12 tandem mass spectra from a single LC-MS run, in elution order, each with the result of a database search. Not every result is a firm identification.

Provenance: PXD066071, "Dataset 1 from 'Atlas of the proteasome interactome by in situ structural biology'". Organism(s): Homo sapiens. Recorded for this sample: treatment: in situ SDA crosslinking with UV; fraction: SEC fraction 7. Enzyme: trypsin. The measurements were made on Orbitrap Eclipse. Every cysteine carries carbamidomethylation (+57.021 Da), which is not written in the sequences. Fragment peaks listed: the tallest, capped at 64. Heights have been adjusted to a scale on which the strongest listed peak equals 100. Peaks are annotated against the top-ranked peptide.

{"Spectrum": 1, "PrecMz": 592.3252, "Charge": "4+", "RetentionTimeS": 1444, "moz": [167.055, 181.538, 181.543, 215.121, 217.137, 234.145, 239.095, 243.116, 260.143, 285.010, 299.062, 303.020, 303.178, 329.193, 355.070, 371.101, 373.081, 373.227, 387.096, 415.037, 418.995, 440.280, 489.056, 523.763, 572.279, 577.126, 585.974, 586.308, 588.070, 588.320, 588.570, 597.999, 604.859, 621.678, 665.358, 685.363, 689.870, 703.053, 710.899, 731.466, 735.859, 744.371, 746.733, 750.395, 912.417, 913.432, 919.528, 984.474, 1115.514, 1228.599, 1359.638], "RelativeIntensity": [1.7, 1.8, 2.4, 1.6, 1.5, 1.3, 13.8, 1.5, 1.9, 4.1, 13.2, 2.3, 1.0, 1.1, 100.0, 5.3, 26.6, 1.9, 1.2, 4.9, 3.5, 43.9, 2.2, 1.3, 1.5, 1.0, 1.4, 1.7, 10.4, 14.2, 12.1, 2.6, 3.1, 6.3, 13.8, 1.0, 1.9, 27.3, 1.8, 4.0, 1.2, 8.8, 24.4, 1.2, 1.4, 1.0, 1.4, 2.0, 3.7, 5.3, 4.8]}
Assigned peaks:
- 329.193: y3 +PGR
- 440.280: y8²⁺
- 604.859: y11²⁺ +TLD
- 710.899: y13²⁺ +PD
- 597.999: y16³⁺ +TNR
- 621.678: y17³⁺ +A
- 665.358: y18³⁺ +M
- 703.053: y19³⁺ +I
- 746.733: y20³⁺ +M
- 260.143: b2 +KM
- 373.227: b3 +I
- 744.371: b13²⁺
- 243.116: b2-NH3
- 735.859: b13-NH3²⁺
- 588.070: prec-NH3⁴⁺
- 588.320: prec-NH3⁴⁺ isotope
- 588.570: prec-NH3⁴⁺ 2nd isotope
Sequence: KMIMATNRPDTLDPALLRPGR
Estimated probability: 0.90

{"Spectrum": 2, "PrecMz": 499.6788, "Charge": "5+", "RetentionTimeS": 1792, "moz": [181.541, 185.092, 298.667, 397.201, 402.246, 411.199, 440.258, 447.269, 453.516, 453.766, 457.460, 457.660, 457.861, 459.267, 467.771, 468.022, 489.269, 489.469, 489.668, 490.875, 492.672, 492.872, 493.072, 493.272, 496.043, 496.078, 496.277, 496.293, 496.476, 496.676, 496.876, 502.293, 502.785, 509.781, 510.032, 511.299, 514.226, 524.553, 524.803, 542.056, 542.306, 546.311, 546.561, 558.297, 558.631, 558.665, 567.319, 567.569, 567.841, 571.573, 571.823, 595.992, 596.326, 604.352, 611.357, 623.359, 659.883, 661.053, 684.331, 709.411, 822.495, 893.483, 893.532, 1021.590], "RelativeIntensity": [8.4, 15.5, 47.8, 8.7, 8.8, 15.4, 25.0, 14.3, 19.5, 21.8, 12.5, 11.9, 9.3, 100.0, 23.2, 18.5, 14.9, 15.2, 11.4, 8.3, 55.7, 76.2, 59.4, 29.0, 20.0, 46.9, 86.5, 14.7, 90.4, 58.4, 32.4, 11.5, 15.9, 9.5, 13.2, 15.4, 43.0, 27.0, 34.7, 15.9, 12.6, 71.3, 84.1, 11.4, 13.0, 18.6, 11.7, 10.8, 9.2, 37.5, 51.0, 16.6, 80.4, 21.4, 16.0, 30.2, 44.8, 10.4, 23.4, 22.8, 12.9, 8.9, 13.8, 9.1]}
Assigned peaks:
- 402.246: y3 +LNR
- 459.267: y4 +G
- 596.326: y5 +H
- 298.667: y5²⁺
- 709.411: y6 +I
- 822.495: y7 +L
- 893.532: y8 +A
- 447.269: y8²⁺
- 1021.590: y9 +Q
- 511.299: y9²⁺
- 567.841: y10²⁺ +I
- 611.357: y11²⁺ +S
- 659.883: y12²⁺ +P
- 440.258: y12³⁺
- 558.665: y15³⁺ +LNK
- 604.352: y16³⁺ +H
- 623.359: y17³⁺ +G
- 661.053: y18³⁺ +L
- 457.460: y21⁵⁺ +TSN
- 514.226: b5
- 684.331: b7 +LG
- 411.199: b8²⁺ +H
- 558.297: b16³⁺
- 893.483: b17²⁺ +L
- 595.992: b17³⁺
- 502.785: y9-NH3²⁺
- 496.078: prec-H2O⁵⁺
- 496.277: prec-NH3⁵⁺
- 185.092: internal T[Dehydrated]T
- 457.660: y21⁵⁺ isotope
- 457.861: y21⁵⁺ 2nd isotope
- 496.476: prec-NH3⁵⁺ isotope
- 496.676: prec-NH3⁵⁺ 2nd isotope
- 496.876: prec-NH3⁵⁺ 3rd isotope
- 558.631: b16³⁺ isotope
Sequence: QT[Dehydrated]TSNLGHLNKPSIQALIHGLNR
Estimated probability: 0.35
Also possible: QTT[Dehydrated]SNLGHLNKPSIQALIHGLNR [0.30]; QTTS[Dehydrated]NLGHLNKPSIQALIHGLNR [0.15]
Too few site-determining ions to place the modification firmly.

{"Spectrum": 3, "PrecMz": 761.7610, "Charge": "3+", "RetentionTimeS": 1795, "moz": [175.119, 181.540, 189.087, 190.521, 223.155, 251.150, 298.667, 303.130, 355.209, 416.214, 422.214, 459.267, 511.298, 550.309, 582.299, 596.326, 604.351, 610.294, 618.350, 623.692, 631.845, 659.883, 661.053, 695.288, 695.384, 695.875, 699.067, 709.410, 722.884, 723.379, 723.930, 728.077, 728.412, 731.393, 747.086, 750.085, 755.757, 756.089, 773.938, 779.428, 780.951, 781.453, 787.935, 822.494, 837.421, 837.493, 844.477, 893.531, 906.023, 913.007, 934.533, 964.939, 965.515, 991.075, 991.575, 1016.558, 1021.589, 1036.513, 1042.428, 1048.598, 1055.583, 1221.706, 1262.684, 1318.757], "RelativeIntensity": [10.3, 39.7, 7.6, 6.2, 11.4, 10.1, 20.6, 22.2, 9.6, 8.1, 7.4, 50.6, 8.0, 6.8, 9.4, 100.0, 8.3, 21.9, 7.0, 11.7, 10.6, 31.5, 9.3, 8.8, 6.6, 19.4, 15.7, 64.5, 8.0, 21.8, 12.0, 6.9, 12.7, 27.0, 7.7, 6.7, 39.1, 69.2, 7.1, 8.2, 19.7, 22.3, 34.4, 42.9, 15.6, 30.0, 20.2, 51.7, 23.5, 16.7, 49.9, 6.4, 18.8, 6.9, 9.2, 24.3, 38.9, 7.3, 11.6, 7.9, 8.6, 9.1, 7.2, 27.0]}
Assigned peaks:
- 175.119: y1 +R
- 459.267: y4 +GLN
- 596.326: y5 +H
- 298.667: y5²⁺
- 709.410: y6 +I
- 355.209: y6²⁺
- 822.494: y7 +L
- 893.531: y8 +A
- 1021.589: y9 +Q
- 511.298: y9²⁺
- 1221.706: y11 +SI
- 1318.757: y12 +P
- 659.883: y12²⁺
- 723.930: y13²⁺ +K
- 780.951: y14²⁺ +N
- 837.493: y15²⁺ +L
- 906.023: y16²⁺ +H
- 934.533: y17²⁺ +G
- 991.075: y18²⁺ +L
- 661.053: y18³⁺
- 699.067: y19³⁺ +N
- 728.077: y20³⁺ +S
- 189.087: b2 +TS
- 303.130: b3 +N
- 416.214: b4 +L
- 610.294: b6 +GH
- 723.379: b7 +L
- 837.421: b8 +N
- 965.515: b9 +K
- 1262.684: b12 +PSI
- 631.845: b12²⁺
- 695.875: b13²⁺ +Q
- 731.393: b14²⁺ +A
- 787.935: b15²⁺ +L
- 844.477: b16²⁺ +I
- 913.007: b17²⁺ +H
- 722.884: b14-NH3²⁺
- 779.428: b15-NH3²⁺
- 582.299: a6
- 695.384: a7
- 755.757: prec-H2O³⁺
- 756.089: prec-NH3³⁺
- 223.155: internal HL-CO
- 251.150: internal HL
- 422.214: internal NLGH
- 728.412: y20³⁺ isotope
- 781.453: y14²⁺ isotope
- 991.575: y18²⁺ isotope
Sequence: TSNLGHLNKPSIQALIHGLNR
Estimated probability: 0.99

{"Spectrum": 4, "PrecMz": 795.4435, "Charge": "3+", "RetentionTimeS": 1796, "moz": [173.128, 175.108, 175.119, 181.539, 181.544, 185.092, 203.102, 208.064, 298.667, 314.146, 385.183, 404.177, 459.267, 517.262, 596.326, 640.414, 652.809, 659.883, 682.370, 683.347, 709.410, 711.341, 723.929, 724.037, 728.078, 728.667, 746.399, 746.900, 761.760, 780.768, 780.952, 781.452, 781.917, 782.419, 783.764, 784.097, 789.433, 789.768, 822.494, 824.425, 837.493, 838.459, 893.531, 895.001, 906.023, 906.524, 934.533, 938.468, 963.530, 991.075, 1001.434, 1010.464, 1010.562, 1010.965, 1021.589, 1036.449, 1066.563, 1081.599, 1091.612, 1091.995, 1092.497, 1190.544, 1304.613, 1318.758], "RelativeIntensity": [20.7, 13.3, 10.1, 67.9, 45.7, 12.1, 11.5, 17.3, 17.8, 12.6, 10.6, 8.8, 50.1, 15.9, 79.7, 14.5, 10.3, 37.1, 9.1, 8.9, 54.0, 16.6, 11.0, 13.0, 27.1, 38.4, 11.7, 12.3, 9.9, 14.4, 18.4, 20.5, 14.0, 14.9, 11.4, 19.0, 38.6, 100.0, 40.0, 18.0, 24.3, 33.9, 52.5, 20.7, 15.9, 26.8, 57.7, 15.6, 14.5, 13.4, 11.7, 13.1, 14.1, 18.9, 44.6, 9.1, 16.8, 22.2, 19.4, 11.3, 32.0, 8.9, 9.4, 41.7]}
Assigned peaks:
- 175.119: y1 +R
- 459.267: y4 +GLN
- 596.326: y5 +H
- 298.667: y5²⁺
- 709.410: y6 +I
- 822.494: y7 +L
- 893.531: y8 +A
- 1021.589: y9 +Q
- 1318.758: y12 +PSI
- 659.883: y12²⁺
- 723.929: y13²⁺ +K
- 780.952: y14²⁺ +N
- 837.493: y15²⁺ +L
- 906.023: y16²⁺ +H
- 934.533: y17²⁺ +G
- 991.075: y18²⁺ +L
- 1091.612: y20²⁺ +SN
- 728.078: y20³⁺
- 761.760: y21³⁺ +T
- 203.102: b2 +TT
- 404.177: b4 +SN
- 517.262: b5 +L
- 711.341: b7 +GH
- 824.425: b8 +L
- 938.468: b9 +N
- 1066.563: b10 +K
- 682.370: b13²⁺ +PSI
- 746.399: b14²⁺ +Q
- 781.917: b15²⁺ +A
- 838.459: b16²⁺ +L
- 895.001: b17²⁺ +I
- 963.530: b18²⁺ +H
- 185.092: b2-H2O
- 175.108: a2
- 683.347: a7
- 789.433: prec-H2O³⁺
- 789.768: prec-NH3³⁺
- 746.900: b14²⁺ isotope
- 781.452: y14²⁺ isotope
- 782.419: b15²⁺ isotope
- 906.524: y16²⁺ isotope
Sequence: TTSNLGHLNKPSIQALIHGLNR
Estimated probability: 0.99

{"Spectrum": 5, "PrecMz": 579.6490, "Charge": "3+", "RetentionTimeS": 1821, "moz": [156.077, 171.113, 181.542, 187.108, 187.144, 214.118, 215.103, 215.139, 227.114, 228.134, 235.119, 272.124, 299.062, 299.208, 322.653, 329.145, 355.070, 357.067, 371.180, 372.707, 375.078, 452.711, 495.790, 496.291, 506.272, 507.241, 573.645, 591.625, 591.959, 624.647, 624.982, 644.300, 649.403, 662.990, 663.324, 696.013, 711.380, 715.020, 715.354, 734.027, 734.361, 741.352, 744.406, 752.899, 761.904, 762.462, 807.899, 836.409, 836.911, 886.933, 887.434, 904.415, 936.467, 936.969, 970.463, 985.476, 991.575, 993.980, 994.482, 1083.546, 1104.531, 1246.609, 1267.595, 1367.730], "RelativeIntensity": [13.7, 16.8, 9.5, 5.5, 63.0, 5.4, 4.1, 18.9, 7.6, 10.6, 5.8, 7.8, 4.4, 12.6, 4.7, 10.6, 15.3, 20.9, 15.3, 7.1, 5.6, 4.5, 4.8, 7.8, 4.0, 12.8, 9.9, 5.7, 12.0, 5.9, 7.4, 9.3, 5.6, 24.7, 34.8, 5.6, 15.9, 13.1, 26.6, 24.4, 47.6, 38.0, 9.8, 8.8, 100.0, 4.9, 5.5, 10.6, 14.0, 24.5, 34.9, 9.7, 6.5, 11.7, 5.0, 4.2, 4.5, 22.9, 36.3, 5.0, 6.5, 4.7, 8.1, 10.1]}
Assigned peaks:
- 156.077: y1 +H
- 227.114: y2 +A
- 649.403: y6
- 711.380: y13²⁺
- 761.904: y14²⁺ +T
- 215.139: b2 +TI
- 752.899: y14-H2O²⁺
- 970.463: b9-NH3
- 187.144: a2
- 573.645: prec-H2O³⁺
Sequence: TITGFQTHTTPVLLAH
Estimated probability: 0.75

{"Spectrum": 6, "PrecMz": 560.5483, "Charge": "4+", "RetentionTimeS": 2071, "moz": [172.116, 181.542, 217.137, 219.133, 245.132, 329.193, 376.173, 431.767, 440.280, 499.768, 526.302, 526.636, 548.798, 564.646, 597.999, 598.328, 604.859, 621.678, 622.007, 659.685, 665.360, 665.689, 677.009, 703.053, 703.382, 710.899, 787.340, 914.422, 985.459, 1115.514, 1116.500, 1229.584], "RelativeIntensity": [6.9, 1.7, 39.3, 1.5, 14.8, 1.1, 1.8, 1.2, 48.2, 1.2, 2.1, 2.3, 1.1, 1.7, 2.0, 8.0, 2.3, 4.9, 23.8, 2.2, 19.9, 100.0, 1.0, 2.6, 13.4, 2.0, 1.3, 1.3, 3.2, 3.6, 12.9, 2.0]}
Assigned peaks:
- 329.193: y3 +PGR
- 440.280: y8²⁺
- 604.859: y11²⁺ +TLD
- 710.899: y13²⁺ +PD
- 526.302: y14³⁺ +R
- 564.646: y15³⁺ +N[Deamidated]
- 598.328: y16³⁺ +T
- 622.007: y17³⁺ +A
- 665.689: y18³⁺ +M
- 703.382: y19³⁺ +I
- 245.132: b2 +MI
- 376.173: b3 +M
- 431.767: y8-NH3²⁺
- 217.137: a2
- 526.636: y14³⁺ isotope
Sequence: MIMATN[Deamidated]RPDTLDPALLRPGR
Estimated probability: 0.90

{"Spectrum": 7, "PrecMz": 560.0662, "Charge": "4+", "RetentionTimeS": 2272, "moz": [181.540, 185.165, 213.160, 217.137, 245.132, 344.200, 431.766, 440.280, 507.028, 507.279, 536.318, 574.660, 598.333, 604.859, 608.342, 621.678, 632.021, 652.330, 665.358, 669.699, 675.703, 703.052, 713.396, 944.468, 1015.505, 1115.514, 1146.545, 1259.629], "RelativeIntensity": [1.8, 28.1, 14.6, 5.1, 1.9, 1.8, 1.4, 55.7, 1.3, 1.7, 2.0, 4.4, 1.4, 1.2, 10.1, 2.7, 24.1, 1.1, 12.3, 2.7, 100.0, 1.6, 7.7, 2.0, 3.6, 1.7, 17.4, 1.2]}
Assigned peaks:
- 440.280: y8²⁺
- 604.859: y11²⁺ +TLD
- 536.318: y14³⁺ +RIE
- 574.660: y15³⁺ +N[Deamidated]
- 608.342: y16³⁺ +T
- 632.021: y17³⁺ +A
- 675.703: y18³⁺ +M
- 507.028: y18⁴⁺
- 713.396: y19³⁺ +I
- 213.160: b2 +VI
- 344.200: b3 +M
- 431.766: y8-NH3²⁺
- 185.165: a2
- 217.137: internal IM-CO
- 245.132: internal IM
- 507.279: y18⁴⁺ isotope
Sequence: VIMATN[Deamidated]RIETLDPALIRPGR
Estimated probability: 0.80

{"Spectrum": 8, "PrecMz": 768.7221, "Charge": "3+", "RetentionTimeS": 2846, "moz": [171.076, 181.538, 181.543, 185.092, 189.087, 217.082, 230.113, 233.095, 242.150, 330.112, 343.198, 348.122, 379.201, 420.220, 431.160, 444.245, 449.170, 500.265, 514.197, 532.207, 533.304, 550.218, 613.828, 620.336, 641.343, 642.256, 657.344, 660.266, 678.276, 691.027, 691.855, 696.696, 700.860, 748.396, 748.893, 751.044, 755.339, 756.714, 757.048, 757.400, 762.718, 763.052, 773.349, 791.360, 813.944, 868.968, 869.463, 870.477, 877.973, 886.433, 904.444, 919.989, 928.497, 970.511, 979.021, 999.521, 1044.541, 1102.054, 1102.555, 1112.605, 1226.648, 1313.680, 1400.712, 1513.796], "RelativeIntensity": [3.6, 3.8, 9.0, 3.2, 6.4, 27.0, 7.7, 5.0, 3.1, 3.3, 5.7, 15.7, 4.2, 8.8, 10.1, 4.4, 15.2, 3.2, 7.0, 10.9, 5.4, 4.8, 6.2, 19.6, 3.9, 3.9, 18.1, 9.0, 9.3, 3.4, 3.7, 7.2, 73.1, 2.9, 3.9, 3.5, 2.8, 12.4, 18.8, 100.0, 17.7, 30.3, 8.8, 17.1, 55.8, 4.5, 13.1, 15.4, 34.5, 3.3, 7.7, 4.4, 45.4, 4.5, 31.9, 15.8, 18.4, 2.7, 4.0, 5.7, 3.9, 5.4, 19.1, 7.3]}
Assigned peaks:
- 420.220: y4
- 533.304: y5 +L
- 620.336: y6 +S
- 757.400: y7 +H
- 379.201: y7²⁺
- 870.477: y8 +L
- 999.521: y9 +E
- 500.265: y9²⁺
- 1112.605: y10 +L
- 1226.648: y11 +N
- 613.828: y11²⁺
- 1313.680: y12 +S
- 657.344: y12²⁺
- 1400.712: y13 +S
- 700.860: y13²⁺
- 1513.796: y14 +I
- 813.944: y15²⁺ +L
- 877.973: y16²⁺ +Q
- 928.497: y17²⁺ +T
- 979.021: y18²⁺ +T
- 1044.541: y19²⁺ +M
- 696.696: y19³⁺
- 1102.054: y20²⁺ +D
- 217.082: b2 +TD
- 348.122: b3 +M
- 449.170: b4 +T
- 550.218: b5 +T
- 678.276: b6 +Q
- 791.360: b7 +L
- 904.444: b8 +I
- 886.433: b16²⁺
- 691.855: y13-H2O²⁺
- 748.396: y14-H2O²⁺
- 748.893: y14-NH3²⁺
- 868.968: y16-H2O²⁺
- 869.463: y16-NH3²⁺
- 919.989: y17-NH3²⁺
- 970.511: y18-NH3²⁺
- 330.112: b3-H2O
- 431.160: b4-H2O
- 532.207: b5-H2O
- 660.266: b6-H2O
- 773.349: b7-H2O
- 189.087: a2
- 762.718: prec-H2O³⁺
- 763.052: prec-NH3³⁺
- 230.113: internal TQ
- 233.095: internal MT
- 242.150: internal QL
- 343.198: internal TQL
- 444.245: internal TTQL
- 1102.555: y20²⁺ isotope
Sequence: TDMTTQLISSNLELHSLSTGR
Estimated probability: 0.99

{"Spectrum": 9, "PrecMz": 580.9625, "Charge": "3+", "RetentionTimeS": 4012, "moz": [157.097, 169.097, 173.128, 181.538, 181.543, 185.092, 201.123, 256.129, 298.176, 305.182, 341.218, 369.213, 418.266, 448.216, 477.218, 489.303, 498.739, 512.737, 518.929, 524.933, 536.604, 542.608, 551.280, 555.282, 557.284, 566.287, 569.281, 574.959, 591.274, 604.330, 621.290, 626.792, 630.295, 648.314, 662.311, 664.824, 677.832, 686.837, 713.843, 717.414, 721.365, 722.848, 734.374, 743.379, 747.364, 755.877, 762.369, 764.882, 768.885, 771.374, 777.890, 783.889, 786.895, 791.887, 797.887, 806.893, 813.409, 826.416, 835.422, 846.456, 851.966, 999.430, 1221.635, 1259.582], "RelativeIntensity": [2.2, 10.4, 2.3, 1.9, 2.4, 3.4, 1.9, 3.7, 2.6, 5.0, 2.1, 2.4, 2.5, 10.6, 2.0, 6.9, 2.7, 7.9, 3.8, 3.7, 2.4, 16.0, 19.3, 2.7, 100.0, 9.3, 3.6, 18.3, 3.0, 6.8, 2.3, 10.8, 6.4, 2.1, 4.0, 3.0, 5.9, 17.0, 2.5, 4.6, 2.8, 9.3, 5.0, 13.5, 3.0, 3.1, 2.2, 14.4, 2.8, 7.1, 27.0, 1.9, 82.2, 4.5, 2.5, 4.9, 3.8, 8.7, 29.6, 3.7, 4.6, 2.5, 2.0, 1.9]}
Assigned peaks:
- 305.182: y3 +GTK
- 418.266: y4 +I
- 489.303: y5 +A
- 604.330: y6 +D
- 717.414: y7 +L
- 846.456: y8 +E
- 999.430: y9 +D[Cation:Ca]
- 1259.582: y11 +FI
- 630.295: y11²⁺
- 686.837: y12²⁺ +I
- 743.379: y13²⁺ +I
- 786.895: y14²⁺ +S
- 524.933: y14³⁺
- 835.422: y15²⁺ +P
- 557.284: y15³⁺
- 169.097: b2 +AP
- 256.129: b3 +S
- 369.213: b4 +I
- 201.123: y4-NH3²⁺
- 621.290: y11-H2O²⁺
- 677.832: y12-H2O²⁺
- 734.374: y13-H2O²⁺
- 777.890: y14-H2O²⁺
- 826.416: y15-H2O²⁺
- 341.218: a4
- 574.959: prec-H2O³⁺
- 157.097: internal PS-CO
- 185.092: internal PS
- 298.176: internal PSI
Sequence: APSIIFIDELDAIGTK with a calcium ion in place of two protons (+37.947 Da) (unlocalised)
Estimated probability: 0.90

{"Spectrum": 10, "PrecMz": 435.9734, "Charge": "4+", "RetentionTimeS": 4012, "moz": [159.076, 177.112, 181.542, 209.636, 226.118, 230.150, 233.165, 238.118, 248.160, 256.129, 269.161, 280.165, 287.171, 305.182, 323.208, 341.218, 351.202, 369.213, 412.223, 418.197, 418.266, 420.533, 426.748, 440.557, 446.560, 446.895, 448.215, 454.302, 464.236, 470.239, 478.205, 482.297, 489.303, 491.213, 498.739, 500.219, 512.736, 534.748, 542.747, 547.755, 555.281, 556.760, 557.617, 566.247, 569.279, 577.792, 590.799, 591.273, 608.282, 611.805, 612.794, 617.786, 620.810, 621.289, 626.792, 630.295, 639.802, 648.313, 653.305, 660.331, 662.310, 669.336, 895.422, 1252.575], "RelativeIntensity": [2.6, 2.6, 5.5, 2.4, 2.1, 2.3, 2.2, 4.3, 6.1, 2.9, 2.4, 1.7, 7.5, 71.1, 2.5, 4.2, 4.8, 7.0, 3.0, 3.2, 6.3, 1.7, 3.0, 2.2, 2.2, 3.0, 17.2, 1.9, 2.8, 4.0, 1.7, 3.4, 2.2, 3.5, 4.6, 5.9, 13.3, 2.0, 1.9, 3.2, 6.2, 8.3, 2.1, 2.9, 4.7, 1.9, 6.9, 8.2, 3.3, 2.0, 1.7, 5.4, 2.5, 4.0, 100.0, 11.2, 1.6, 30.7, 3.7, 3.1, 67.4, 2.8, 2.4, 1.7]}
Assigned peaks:
- 248.160: y2 +TK
- 305.182: y3 +G
- 418.266: y4 +I
- 209.636: y4²⁺
- 489.303: y5 +A
- 500.219: y9²⁺
- 556.760: y10²⁺ +I
- 630.295: y11²⁺ +F
- 256.129: b3 +APS
- 369.213: b4 +I
- 482.297: b5 +I
- 895.422: b8 +FID[Cation:Ca]
- 1252.575: b11 +ELD
- 230.150: y2-H2O
- 287.171: y3-H2O
- 491.213: y9-H2O²⁺
- 547.755: y10-H2O²⁺
- 621.289: y11-H2O²⁺
- 238.118: b3-H2O
- 351.202: b4-H2O
- 341.218: a4
- 454.302: a5
Sequence: APSIIFIDELDAIGTK + a calcium ion in place of two protons (+37.947 Da) (site open)
Estimated probability: 0.90

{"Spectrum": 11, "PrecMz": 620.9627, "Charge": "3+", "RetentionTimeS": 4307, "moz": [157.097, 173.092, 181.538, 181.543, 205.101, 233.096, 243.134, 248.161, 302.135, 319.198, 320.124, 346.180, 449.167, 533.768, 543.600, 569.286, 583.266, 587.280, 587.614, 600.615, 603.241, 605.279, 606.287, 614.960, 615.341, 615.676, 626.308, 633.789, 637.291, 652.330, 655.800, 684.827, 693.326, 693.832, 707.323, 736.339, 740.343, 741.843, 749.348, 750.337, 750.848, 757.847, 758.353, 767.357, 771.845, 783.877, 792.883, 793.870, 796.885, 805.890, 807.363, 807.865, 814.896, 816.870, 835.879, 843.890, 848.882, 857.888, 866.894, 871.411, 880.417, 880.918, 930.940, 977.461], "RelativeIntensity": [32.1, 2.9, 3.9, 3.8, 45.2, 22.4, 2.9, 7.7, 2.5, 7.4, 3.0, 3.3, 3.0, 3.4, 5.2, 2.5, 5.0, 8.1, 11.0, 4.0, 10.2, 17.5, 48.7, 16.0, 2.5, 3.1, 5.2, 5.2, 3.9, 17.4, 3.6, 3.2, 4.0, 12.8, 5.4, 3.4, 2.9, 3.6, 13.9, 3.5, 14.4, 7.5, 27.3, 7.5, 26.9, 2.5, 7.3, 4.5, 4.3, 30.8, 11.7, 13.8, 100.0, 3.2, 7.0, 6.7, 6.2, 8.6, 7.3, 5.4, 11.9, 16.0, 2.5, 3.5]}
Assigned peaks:
- 248.161: y2 +TK
- 319.198: y3 +A
- 652.330: y6 +GFE
- 637.291: y11²⁺
- 693.832: y12²⁺ +L
- 758.353: y13²⁺ +E
- 814.896: y14²⁺ +L
- 543.600: y14³⁺
- 880.417: y15²⁺ +M
- 587.280: y15³⁺
- 233.096: b2 +TM
- 346.180: b3 +L
- 684.827: y12-H2O²⁺
- 749.348: y13-H2O²⁺
- 805.890: y14-H2O²⁺
- 871.411: y15-H2O²⁺
- 205.101: a2
- 614.960: prec-H2O³⁺
- 930.940: prec²⁺
- 173.092: internal AT
- 243.134: internal LE
- 302.135: internal EAT
- 587.614: y15³⁺ isotope
- 880.918: y15²⁺ isotope
Sequence: TMLELLNQLDGFEATK with a calcium ion in place of two protons (+37.947 Da) (unlocalised)
Estimated probability: 0.90

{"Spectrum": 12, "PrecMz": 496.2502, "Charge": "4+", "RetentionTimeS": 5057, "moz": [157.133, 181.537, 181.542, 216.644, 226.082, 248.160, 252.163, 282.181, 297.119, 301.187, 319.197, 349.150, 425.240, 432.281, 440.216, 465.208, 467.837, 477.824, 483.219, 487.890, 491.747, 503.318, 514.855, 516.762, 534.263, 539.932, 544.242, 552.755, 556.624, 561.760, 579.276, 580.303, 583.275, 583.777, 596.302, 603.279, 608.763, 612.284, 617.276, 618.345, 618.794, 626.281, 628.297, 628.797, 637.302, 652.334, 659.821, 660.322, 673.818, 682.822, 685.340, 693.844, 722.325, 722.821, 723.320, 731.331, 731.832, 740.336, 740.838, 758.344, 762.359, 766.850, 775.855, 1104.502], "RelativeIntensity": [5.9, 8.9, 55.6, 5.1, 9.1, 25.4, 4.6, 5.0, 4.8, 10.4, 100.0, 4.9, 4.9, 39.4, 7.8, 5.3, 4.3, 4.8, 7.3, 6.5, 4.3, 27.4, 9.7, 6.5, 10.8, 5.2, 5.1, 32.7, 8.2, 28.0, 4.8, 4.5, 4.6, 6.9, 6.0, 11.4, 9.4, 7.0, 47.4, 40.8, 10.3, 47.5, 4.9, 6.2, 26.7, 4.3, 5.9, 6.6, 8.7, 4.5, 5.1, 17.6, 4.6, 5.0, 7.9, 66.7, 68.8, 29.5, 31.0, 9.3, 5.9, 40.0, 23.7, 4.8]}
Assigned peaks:
- 248.160: y2 +TK
- 319.197: y3 +A
- 432.281: y4 +I
- 216.644: y4²⁺
- 503.318: y5 +A
- 252.163: y5²⁺
- 618.345: y6 +D
- 637.302: y11²⁺
- 693.844: y12²⁺ +I
- 483.219: b5
- 596.302: b6 +I
- 301.187: y3-H2O
- 628.297: y11-H2O²⁺
- 226.082: b2-H2O
- 297.119: b3-H2O
- 465.208: b5-H2O
- 579.276: b6-NH3
- 1104.502: b10-H2O
- 491.747: prec-H2O⁴⁺
- 282.181: internal PAI
- 628.797: y11-H2O²⁺ isotope
Sequence: ENAPAIIFIDEIDAIATK with a calcium ion in place of two protons (+37.947 Da); the site is not settled
Estimated probability: 0.40